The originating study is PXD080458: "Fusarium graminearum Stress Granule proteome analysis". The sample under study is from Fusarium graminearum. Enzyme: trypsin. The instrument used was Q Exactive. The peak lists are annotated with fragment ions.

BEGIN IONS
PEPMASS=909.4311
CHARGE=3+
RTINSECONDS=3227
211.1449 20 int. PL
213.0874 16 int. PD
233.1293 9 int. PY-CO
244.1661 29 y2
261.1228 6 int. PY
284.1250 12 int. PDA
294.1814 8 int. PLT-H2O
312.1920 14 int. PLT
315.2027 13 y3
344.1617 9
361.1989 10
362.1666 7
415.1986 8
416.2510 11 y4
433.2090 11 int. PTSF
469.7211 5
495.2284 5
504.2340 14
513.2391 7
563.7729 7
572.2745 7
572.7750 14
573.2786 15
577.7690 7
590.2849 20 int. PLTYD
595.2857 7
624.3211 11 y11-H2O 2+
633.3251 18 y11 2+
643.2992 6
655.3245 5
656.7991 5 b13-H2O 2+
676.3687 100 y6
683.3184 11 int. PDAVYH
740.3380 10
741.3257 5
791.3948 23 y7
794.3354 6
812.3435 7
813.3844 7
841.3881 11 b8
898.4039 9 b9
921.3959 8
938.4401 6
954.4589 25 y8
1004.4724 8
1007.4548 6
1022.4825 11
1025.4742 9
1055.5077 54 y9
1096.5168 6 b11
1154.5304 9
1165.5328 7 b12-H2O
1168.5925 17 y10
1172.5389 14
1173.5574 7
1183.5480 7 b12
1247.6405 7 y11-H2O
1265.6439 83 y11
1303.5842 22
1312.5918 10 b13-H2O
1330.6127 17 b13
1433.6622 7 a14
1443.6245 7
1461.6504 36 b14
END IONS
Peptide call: GTPDAVYHGPTSFMPLTYDPYTAPK (0.99)
Modified residues: none
Chemical formula: C126H180N28O38S
Explained intensity: 70%
Bond coverage: 14 of 24
Order taken from the database: G1-H8, P10-T11, P20-Y21, P24-K25